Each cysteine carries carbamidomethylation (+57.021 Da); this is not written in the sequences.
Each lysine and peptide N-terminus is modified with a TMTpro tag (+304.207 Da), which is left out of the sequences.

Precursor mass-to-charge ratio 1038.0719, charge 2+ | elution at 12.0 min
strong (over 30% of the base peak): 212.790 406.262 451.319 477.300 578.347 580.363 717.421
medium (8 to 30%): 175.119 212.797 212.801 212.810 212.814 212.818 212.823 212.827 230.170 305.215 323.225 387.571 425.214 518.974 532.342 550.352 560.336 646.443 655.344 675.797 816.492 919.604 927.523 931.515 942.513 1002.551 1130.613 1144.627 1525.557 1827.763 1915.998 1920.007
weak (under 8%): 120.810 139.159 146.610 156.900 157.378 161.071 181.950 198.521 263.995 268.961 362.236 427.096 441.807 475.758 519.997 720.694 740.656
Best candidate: TATPQQAQEVHEK
P(correct): 0.99
Formula: C77[13C]14H149N21[15N]4O29
Monoisotopic mass: 2074.1304 Da
Intensity explained: 44%
Labelled peaks:
  305.22 tag ion
  406.26 b1
  425.21 int PQQA
  451.32 y1
  477.30 b2
  550.35 a3
  560.34 b3-H2O
  578.35 b3
  580.36 y2
  717.42 y3
  816.49 y4
  927.52 y5-H2O
  931.52 b6
  1002.55 b7
  1130.61 b8
  1144.63 y7

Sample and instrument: This sample is of Rattus norvegicus origin. The sample: material: whole brain. The protein sample was treated with trypsin for digestion. Instrument: Orbitrap Fusion (fragmentation by HCD).